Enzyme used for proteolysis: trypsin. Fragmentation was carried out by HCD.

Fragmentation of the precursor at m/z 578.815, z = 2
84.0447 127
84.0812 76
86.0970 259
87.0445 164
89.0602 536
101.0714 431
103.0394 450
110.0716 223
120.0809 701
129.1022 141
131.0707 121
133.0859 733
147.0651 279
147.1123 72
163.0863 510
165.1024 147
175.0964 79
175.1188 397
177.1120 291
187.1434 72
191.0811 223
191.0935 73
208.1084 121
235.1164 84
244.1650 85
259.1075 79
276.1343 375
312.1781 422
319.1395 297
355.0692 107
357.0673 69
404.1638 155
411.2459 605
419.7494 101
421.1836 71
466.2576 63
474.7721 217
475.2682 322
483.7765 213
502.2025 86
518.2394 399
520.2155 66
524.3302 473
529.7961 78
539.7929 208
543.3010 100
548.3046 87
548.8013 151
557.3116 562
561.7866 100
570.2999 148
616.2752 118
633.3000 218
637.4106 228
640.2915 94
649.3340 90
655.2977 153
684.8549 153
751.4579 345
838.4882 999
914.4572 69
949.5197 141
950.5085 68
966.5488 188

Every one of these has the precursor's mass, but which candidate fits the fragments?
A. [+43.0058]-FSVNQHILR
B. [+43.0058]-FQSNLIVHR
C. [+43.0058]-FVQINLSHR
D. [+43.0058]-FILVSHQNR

Chosen: B ([+43.0058]-FQSNLIVHR).

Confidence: 99%
Matched peaks: 838.4882 y7, 120.0809 imm. F, 411.2459 y3, 163.0863 a1, 524.3302 y4, 101.0714 imm. Q, 312.1781 y2, 175.1188 y1, 751.4579 y6, 475.2682 y8-NH3^2, 319.1395 b2, 86.0970 imm. L/I, 637.4106 y5, 110.0716 imm. H, 191.0811 b1, 633.3000 b5, 474.7721 y8-H2O^2, 483.7765 y8^2, 966.5488 y8, 570.2999 p-NH3^2, 949.5197 y8-NH3, 84.0447 imm. Q-NH3, 616.2752 b5-NH3, 419.7494 y7^2, 502.2025 b4-H2O, 520.2155 b4